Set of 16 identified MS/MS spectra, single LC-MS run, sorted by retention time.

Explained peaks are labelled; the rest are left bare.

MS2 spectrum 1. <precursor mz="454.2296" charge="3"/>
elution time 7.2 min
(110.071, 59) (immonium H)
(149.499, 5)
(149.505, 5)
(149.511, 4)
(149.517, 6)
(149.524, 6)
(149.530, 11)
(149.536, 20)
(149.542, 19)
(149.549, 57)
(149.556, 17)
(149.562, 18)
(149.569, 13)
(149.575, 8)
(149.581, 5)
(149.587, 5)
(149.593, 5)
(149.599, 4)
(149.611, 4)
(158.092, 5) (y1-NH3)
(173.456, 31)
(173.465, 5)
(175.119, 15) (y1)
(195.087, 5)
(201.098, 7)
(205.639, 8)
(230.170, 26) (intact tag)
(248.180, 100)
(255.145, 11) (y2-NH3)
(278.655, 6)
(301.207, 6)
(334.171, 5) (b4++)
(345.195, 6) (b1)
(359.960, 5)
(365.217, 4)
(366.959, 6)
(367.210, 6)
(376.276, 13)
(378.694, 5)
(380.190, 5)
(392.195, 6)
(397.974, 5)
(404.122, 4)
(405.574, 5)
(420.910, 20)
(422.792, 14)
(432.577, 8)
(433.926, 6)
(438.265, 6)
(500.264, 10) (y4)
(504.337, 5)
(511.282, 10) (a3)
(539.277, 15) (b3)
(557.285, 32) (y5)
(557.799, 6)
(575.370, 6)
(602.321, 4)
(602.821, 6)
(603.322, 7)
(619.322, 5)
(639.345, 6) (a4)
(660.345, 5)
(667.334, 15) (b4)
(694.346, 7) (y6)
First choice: [TMT6plex]-DGHQHGPMPR (confidence 0.99)
Intensity explained: 29%
Cleavages seen: 6 of 9
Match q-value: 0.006

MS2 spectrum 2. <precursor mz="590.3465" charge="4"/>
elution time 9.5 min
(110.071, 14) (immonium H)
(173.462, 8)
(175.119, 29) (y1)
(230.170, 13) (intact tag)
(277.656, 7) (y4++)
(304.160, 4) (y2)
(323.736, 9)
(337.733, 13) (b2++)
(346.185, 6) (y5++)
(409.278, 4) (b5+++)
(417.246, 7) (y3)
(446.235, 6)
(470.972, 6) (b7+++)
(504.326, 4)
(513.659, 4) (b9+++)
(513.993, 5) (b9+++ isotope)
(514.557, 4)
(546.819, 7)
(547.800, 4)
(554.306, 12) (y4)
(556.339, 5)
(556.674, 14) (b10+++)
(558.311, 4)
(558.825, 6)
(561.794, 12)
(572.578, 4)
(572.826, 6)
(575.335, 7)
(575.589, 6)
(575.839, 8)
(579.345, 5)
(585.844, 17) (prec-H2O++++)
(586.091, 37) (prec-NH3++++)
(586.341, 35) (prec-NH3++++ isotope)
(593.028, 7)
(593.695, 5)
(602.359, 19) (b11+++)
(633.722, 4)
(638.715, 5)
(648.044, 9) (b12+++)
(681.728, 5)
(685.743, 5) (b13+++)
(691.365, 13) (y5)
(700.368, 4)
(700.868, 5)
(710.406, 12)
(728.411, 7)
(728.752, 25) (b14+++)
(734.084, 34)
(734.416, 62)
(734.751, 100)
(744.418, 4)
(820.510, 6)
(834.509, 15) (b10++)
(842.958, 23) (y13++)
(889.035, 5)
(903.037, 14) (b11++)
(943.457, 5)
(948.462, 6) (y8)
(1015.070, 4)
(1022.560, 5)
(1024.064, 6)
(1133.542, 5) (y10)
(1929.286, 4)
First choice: [TMT6plex]-SK[TMT6plex]PPK[TMT6plex]GQGAEHHLER (confidence 0.99)
Intensity explained: 48%
Cleavages seen: 9 of 14
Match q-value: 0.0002

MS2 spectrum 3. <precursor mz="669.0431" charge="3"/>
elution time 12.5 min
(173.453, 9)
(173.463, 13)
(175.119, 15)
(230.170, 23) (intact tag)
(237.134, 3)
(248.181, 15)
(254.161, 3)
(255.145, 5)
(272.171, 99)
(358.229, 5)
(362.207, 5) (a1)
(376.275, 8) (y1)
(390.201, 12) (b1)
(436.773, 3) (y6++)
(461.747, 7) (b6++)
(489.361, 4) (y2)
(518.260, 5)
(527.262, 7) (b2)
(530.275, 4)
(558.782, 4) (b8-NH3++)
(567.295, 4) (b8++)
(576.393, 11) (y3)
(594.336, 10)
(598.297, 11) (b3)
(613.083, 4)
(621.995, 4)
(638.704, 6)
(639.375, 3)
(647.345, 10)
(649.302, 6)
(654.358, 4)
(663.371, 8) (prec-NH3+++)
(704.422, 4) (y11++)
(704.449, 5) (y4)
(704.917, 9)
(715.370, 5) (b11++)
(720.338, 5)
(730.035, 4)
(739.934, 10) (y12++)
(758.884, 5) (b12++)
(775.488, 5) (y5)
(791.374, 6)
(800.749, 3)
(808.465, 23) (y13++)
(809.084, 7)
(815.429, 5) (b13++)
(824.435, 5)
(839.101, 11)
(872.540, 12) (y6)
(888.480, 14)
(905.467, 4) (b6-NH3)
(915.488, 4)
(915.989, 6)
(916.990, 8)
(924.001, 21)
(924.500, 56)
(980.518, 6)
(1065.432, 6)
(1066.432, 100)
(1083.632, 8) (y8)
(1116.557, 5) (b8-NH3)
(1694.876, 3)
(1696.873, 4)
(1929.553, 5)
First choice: [TMT6plex]-C[Carbamidomethyl]HAAPRPNPAQSLK[TMT6plex] (confidence 0.99)
Intensity explained: 28%
Cleavages seen: 10 of 13
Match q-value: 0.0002

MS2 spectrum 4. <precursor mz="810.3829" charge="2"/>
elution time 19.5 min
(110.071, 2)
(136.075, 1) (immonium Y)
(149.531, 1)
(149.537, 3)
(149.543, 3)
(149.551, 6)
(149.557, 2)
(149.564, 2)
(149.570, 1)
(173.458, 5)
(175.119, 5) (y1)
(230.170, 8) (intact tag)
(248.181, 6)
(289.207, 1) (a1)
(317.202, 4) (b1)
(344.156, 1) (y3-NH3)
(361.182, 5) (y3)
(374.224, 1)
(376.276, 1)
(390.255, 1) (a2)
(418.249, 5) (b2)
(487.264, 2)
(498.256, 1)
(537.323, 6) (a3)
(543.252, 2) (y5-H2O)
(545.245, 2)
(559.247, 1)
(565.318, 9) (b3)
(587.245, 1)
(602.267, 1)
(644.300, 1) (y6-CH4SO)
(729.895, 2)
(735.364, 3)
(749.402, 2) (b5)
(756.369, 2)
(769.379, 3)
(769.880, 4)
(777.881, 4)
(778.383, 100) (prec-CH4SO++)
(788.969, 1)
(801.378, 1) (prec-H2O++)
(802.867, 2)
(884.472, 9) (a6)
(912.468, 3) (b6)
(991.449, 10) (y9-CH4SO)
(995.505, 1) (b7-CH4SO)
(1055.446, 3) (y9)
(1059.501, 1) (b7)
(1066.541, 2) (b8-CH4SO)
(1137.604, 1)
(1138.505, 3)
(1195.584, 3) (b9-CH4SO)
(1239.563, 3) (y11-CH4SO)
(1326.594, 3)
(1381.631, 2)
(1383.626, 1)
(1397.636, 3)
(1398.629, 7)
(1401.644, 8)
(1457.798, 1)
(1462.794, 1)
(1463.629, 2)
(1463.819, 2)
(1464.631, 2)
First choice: [TMT6plex]-STFPSYM[Oxidation]AEGER (confidence 0.99)
Intensity explained: 65%
Cleavages seen: 8 of 11
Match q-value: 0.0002

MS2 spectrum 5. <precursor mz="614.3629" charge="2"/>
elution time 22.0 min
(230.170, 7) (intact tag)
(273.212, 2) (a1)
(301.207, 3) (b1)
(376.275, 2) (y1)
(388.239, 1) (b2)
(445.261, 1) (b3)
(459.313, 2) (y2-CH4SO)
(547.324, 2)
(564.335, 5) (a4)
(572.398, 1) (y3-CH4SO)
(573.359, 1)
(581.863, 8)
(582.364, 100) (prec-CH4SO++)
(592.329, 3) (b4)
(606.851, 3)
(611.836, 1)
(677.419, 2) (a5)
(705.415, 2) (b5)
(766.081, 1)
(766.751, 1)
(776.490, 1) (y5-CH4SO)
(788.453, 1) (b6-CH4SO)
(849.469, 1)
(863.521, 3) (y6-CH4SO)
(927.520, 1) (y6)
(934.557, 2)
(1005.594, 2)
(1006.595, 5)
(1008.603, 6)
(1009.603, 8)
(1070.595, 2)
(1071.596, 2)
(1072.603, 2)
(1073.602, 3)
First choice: [TMT6plex]-ASGFLM[Oxidation]K[TMT6plex] (confidence 0.90)
Intensity explained: 73%
Cleavages seen: 6 of 6
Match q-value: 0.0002

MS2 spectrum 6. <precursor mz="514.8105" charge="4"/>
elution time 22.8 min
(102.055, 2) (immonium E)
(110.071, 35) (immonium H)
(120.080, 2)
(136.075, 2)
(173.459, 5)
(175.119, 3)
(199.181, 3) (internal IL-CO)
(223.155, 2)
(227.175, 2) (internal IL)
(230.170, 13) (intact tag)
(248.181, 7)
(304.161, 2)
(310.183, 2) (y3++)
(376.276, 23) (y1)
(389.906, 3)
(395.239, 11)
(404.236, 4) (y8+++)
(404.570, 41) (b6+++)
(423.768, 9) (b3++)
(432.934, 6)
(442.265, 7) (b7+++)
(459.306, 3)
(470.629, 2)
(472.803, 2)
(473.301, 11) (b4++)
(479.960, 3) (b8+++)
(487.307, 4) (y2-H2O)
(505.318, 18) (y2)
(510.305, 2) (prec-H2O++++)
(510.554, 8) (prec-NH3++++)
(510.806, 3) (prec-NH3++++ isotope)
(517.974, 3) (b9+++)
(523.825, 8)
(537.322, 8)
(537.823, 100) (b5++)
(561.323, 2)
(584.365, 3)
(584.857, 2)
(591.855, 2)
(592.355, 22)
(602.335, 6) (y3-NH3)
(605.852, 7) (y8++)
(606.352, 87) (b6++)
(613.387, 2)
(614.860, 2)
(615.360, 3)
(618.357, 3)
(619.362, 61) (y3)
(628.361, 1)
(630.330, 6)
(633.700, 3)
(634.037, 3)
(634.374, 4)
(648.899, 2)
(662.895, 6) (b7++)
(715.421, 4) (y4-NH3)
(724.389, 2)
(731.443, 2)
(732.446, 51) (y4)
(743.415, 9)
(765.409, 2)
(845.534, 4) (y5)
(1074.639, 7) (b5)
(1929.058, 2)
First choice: [TMT6plex]-MK[TMT6plex]QVEHILNEK[TMT6plex] (confidence 0.99)
Intensity explained: 79%
Cleavages seen: 8 of 10
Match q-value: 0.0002

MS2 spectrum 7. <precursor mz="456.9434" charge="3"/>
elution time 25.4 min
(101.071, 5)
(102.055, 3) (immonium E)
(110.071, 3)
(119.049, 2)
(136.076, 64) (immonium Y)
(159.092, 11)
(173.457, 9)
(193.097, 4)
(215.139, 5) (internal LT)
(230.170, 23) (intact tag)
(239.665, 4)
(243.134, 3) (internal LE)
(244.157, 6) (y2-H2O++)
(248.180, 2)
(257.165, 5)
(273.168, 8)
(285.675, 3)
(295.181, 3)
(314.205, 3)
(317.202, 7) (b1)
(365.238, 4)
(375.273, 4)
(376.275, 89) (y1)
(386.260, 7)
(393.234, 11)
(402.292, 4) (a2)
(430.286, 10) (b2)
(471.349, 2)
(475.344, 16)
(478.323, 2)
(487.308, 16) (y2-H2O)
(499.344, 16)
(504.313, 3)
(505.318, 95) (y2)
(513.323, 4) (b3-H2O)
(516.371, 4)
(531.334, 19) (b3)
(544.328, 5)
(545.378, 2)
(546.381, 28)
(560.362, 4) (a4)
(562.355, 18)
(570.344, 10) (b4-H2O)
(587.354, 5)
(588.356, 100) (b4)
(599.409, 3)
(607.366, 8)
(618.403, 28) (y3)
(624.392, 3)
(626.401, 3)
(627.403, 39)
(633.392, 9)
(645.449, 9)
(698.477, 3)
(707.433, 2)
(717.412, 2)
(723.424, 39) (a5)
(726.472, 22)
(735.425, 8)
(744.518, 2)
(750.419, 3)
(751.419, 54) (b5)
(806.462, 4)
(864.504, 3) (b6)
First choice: [TMT6plex]-SLTGYLEK[TMT6plex] (confidence 0.99)
Intensity explained: 66%
Cleavages seen: 7 of 7
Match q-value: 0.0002
Likely co-fragmented peptide: [TMT6plex]-VGLQVVAVK[TMT6plex], charge 3, m/z 457.64; its peaks: 386.26 b2 | 475.34 y2 | 499.34 b3 | 546.38 y3 | 627.40 b4 | 645.45 y4 | 726.47 b5 | 744.52 y5

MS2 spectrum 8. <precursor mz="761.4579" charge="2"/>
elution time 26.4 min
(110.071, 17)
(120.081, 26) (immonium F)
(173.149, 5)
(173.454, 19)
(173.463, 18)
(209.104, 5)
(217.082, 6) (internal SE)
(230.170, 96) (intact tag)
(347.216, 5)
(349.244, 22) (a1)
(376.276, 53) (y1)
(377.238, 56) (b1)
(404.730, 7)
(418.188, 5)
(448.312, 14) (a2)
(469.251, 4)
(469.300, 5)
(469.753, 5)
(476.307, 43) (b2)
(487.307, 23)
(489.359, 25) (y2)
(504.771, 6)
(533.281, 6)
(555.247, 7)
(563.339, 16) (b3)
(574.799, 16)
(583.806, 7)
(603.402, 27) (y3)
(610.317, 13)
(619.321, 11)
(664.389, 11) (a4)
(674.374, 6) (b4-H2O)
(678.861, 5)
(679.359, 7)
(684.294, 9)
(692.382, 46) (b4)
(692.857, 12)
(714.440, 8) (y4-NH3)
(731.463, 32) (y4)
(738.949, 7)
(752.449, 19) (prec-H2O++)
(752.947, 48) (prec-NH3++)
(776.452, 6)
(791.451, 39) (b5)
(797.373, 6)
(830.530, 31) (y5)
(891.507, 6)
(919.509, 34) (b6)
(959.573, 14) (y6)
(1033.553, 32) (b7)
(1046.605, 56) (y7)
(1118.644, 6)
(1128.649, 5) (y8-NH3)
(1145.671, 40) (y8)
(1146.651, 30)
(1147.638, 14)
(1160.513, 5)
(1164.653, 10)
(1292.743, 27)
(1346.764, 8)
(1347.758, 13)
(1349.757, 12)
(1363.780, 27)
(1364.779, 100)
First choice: [TMT6plex]-FVSEVQNLK[TMT6plex] (confidence 0.99)
Intensity explained: 62%
Cleavages seen: 8 of 8
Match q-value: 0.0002

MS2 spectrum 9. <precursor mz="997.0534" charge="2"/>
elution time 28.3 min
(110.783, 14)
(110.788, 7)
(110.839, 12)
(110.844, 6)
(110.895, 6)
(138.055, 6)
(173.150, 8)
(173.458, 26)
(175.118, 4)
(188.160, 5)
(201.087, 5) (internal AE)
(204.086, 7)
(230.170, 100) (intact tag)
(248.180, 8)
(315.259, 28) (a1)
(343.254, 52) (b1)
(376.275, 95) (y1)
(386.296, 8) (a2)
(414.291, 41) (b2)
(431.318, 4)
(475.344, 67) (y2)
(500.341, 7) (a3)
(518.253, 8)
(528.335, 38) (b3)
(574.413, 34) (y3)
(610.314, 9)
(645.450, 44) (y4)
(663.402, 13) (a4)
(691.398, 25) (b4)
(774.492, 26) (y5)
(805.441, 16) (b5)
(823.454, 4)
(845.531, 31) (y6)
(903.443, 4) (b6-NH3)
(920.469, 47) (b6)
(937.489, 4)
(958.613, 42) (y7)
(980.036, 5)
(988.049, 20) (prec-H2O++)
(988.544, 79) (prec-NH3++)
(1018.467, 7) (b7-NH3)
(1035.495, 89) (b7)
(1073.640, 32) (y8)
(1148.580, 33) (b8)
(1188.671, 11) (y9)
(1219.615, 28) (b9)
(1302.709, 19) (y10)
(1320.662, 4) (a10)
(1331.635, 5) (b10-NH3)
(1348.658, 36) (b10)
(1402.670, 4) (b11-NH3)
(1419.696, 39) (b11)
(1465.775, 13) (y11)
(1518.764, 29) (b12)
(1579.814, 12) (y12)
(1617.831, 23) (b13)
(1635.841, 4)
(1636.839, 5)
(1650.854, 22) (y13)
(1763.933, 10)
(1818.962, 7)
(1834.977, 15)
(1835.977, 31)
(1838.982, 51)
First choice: [TMT6plex]-LANYNDDLAEAVVK[TMT6plex] (confidence 0.99)
Intensity explained: 82%
Cleavages seen: 13 of 13
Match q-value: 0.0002

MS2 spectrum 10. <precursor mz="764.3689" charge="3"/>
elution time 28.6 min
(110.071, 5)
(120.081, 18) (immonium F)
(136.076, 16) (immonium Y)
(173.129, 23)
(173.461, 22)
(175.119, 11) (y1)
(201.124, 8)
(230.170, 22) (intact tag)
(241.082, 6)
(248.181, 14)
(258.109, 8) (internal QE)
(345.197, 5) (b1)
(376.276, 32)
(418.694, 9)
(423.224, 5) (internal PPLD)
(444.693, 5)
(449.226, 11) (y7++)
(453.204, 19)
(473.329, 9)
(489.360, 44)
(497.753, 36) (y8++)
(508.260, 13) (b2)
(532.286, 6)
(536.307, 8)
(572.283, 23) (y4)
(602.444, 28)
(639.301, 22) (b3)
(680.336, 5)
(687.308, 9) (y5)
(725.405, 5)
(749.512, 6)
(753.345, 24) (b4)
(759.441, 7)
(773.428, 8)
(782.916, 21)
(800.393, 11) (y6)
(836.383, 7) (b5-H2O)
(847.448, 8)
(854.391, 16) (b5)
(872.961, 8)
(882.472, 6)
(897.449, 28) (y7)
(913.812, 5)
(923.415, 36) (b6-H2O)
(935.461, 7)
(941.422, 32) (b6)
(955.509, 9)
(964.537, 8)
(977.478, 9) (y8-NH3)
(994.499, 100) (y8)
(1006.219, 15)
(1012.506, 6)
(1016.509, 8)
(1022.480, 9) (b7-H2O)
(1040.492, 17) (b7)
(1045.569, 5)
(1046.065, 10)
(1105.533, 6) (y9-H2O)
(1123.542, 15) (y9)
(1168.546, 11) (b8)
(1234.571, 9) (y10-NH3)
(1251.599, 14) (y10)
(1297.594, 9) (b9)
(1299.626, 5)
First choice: [TMT6plex]-DYMNTSVQEPPLDYSFR (confidence 0.99)
Intensity explained: 59%
Cleavages seen: 14 of 16
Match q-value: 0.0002

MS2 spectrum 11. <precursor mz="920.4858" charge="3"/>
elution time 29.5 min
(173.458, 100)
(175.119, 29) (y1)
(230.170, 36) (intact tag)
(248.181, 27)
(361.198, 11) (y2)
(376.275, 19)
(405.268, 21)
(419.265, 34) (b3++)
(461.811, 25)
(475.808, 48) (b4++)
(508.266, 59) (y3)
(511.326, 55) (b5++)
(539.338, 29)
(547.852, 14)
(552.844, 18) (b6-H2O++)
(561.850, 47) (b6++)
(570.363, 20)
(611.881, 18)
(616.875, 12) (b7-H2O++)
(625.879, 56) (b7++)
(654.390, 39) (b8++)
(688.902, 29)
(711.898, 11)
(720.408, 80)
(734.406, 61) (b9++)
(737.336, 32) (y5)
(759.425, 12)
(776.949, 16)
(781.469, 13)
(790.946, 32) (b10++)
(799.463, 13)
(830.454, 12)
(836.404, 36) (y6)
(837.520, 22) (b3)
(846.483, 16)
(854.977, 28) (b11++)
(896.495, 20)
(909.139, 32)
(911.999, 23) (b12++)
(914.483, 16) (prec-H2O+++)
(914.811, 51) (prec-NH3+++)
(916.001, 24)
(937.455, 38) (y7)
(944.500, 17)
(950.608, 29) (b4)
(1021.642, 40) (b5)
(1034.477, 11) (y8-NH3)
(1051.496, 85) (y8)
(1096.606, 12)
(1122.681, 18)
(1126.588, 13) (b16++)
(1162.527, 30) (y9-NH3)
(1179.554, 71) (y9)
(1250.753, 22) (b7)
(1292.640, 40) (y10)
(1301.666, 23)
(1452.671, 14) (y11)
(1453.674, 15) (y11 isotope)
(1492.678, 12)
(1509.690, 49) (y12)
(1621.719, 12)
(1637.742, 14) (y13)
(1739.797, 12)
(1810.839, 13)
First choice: [TMT6plex]-K[TMT6plex]SYIATQGC[Carbamidomethyl]LQNTVNDFWR (confidence 0.99)
Intensity explained: 64%
Cleavages seen: 15 of 18
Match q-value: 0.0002
Likely co-fragmented peptide: [TMT6plex]-TWELANNM[Oxidation]QEAQSIDEIYK[TMT6plex], charge 3, m/z 919.80; its peaks: 376.28 y1 | 539.34 y2 | 759.43 b4 | 781.47 y4 | 896.50 y5 | 944.50 b6 | 1096.61 y7

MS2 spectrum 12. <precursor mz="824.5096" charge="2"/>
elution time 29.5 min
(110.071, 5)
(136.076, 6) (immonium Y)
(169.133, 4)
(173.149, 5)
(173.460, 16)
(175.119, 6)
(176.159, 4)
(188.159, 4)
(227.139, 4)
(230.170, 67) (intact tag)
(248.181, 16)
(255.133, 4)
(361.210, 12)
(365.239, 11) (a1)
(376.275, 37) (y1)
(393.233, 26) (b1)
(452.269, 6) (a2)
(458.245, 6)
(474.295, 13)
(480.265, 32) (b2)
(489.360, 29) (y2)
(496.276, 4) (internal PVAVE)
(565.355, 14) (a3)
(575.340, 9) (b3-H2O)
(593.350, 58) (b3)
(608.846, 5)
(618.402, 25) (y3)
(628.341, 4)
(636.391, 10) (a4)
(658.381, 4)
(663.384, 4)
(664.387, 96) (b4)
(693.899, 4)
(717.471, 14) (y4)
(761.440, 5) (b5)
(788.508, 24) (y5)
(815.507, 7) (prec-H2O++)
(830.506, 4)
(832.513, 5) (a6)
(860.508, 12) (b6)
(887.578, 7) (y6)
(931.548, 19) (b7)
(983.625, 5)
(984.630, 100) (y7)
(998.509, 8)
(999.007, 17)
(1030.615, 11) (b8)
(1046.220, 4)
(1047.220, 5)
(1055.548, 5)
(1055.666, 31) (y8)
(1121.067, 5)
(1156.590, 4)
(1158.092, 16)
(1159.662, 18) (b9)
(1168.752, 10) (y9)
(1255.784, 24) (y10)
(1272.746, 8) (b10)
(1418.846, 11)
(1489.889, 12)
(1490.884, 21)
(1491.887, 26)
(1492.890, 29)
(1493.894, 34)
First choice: [TMT6plex]-YSLAPVAVELK[TMT6plex] (confidence 0.99)
Intensity explained: 69%
Cleavages seen: 10 of 10
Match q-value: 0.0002

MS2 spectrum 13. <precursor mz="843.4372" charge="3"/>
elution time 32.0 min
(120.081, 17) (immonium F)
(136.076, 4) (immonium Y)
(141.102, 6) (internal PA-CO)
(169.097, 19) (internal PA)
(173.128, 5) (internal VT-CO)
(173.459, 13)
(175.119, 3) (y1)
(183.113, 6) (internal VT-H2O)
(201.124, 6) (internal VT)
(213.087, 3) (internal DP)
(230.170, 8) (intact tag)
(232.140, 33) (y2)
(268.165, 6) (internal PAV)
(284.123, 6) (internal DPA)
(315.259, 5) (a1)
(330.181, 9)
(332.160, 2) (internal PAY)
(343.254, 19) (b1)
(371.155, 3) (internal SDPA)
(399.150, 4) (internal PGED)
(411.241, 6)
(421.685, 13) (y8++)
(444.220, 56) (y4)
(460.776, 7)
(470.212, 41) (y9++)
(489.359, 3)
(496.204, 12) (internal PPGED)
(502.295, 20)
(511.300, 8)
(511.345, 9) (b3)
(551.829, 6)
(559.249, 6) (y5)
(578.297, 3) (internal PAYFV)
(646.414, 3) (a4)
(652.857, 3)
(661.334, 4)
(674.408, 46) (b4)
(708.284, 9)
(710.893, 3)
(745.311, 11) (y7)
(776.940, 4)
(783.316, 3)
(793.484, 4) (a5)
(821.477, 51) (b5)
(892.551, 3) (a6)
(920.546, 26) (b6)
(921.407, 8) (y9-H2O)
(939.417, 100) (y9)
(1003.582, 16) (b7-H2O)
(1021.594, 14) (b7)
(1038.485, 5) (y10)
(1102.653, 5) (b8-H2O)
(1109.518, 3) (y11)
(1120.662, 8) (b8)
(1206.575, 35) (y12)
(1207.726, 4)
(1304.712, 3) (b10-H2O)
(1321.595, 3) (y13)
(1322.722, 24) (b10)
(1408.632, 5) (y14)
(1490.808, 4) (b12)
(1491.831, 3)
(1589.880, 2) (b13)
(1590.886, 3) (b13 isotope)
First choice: [TMT6plex]-IPAYFVTVSDPAVPPGEDPDGR (confidence 0.99)
Intensity explained: 86%
Cleavages seen: 18 of 21
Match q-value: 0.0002

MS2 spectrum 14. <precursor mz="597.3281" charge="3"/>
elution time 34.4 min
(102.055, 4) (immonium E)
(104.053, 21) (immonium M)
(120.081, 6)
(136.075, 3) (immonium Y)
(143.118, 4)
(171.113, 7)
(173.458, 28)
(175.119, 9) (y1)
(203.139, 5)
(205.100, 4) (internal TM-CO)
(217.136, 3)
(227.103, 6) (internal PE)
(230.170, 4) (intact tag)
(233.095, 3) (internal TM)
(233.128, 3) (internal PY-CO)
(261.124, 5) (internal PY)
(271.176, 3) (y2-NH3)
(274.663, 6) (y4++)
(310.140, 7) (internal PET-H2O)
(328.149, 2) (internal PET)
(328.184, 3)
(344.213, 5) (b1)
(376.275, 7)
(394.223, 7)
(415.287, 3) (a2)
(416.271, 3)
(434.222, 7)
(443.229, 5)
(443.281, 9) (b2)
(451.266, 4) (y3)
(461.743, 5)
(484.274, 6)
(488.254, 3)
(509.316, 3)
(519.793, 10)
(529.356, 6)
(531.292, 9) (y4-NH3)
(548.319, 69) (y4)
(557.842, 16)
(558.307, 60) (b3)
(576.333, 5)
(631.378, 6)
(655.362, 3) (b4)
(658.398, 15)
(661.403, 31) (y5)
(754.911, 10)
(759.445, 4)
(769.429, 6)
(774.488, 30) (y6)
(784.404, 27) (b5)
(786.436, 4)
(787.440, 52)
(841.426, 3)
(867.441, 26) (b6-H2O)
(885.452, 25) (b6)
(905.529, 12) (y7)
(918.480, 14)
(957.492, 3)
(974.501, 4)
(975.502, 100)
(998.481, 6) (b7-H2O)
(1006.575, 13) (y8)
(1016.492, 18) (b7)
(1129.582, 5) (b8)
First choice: [TMT6plex]-NVDPETMLLPYLR (confidence 0.99)
Intensity explained: 55%
Cleavages seen: 11 of 12
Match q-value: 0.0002

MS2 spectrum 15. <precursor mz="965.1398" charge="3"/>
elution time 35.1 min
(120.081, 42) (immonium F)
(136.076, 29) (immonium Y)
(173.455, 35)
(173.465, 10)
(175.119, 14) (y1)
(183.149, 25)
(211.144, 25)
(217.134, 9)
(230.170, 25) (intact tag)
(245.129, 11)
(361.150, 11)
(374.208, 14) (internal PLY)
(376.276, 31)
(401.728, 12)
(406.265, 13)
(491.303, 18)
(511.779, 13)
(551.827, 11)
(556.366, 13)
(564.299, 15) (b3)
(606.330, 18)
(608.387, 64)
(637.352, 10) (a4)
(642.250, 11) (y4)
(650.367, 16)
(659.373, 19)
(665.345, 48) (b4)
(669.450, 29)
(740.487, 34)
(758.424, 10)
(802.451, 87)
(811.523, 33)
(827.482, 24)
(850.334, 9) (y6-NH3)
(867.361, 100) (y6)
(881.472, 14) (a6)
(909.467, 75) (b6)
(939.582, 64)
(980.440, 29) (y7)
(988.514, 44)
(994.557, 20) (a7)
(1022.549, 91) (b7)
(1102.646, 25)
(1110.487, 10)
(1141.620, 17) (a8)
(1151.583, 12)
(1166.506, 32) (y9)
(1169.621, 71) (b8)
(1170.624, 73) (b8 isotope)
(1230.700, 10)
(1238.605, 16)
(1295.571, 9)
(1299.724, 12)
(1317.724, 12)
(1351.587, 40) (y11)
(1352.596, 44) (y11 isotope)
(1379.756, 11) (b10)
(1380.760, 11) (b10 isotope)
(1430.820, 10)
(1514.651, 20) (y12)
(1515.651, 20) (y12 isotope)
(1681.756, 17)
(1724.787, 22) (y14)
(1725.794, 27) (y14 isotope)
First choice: [TMT6plex]-YGNTPFLFPLYGQGELPQC[Carbamidomethyl]FC[Carbamidomethyl]R (confidence 0.99)
Intensity explained: 53%
Cleavages seen: 12 of 21
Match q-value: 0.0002

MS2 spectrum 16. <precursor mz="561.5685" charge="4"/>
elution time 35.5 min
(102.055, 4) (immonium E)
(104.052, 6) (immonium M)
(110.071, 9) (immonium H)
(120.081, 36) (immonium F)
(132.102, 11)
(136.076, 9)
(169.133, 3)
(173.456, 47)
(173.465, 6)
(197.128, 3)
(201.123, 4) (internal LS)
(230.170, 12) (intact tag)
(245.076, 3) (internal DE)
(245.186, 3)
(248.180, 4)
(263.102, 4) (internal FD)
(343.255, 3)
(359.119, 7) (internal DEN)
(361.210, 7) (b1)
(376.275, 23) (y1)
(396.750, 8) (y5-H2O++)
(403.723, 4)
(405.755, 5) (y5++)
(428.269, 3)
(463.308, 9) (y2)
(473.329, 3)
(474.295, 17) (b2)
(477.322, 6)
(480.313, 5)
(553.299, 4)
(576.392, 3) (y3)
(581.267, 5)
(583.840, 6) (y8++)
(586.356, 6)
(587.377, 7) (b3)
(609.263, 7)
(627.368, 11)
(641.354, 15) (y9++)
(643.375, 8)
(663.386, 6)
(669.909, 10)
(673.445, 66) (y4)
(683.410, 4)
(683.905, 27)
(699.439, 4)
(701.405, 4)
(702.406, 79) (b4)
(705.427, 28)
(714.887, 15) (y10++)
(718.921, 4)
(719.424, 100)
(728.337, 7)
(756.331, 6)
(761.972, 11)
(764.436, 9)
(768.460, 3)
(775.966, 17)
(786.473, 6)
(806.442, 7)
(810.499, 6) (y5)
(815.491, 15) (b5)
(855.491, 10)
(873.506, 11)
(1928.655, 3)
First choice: [TMT6plex]-MLLDIFDENLHPLSK[TMT6plex] (confidence 0.99)
Intensity explained: 46%
Cleavages seen: 12 of 14
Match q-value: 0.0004

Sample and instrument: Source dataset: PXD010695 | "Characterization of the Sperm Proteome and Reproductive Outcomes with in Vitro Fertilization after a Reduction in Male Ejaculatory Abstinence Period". The sample was obtained from Homo sapiens. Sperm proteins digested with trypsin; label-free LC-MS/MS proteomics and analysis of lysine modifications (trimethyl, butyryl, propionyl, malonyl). Sample conditions: material: sperm from semen; clinical group: normal. The peptides come from proteins digested with trypsin. Spectra were acquired by HCD fragmentation; the instrument was Orbitrap Fusion.